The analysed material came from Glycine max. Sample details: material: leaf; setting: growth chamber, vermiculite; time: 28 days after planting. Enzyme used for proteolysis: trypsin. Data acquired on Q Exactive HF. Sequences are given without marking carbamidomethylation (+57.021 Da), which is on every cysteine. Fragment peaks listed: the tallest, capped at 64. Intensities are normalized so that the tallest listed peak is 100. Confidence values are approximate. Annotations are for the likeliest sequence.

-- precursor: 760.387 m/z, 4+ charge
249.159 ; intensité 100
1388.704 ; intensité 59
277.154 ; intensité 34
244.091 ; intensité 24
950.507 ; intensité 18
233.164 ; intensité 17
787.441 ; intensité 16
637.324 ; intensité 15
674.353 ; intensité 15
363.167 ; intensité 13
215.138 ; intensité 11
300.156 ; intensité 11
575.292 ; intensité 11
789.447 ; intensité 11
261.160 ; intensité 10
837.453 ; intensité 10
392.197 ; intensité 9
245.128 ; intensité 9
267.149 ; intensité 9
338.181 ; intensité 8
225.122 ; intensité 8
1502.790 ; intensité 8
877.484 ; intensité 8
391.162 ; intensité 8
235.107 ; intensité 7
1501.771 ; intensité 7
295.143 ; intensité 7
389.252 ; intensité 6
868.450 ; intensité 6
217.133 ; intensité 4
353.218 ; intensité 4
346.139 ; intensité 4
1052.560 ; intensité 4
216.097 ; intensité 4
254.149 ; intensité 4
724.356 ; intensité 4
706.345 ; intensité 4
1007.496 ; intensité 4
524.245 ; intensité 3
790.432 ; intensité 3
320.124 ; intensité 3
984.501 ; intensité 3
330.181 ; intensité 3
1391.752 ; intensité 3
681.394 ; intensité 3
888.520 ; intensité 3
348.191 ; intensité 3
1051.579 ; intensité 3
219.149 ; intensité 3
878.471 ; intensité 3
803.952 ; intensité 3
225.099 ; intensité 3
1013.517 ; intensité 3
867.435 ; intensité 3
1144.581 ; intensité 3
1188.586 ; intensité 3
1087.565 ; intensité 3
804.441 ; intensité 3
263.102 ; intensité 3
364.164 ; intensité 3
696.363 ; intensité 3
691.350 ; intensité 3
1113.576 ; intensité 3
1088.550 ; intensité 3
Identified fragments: 575.292 y_5; 674.353 y_6 +V; 787.441 y_7 +L; 950.507 y_8 +Y; 1087.565 y_9 +H; 1144.581 y_10 +G; 1388.704 y_12 +PF; 1501.771 y_13 +L; 691.350 y_25⁴⁺; 277.154 b_2 +YL; 348.191 b_3 +A; 637.324 y_11-H2O²⁺; 330.181 b_3-H2O; 249.159 a_2; 217.133 int. PF-CO; 225.099 int. SH; 235.107 int. FS; 244.091 int. AGD; 245.128 int. PF; 263.102 int. DF; 267.149 int. FF-CO; 295.143 int. FF; 300.156 int. LAD; 320.124 int. GDF; 338.181 int. LSH; 391.162 int. AGDF
Matches:
* YLAGDFFSLADLSHLPFGHYLVNQTGR (probable, 90%)
Mods: none
Share of listed intensity explained: 66%
Bonds covered: 10 of 26
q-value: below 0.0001
Precursor neutral mass: 3037.519 Da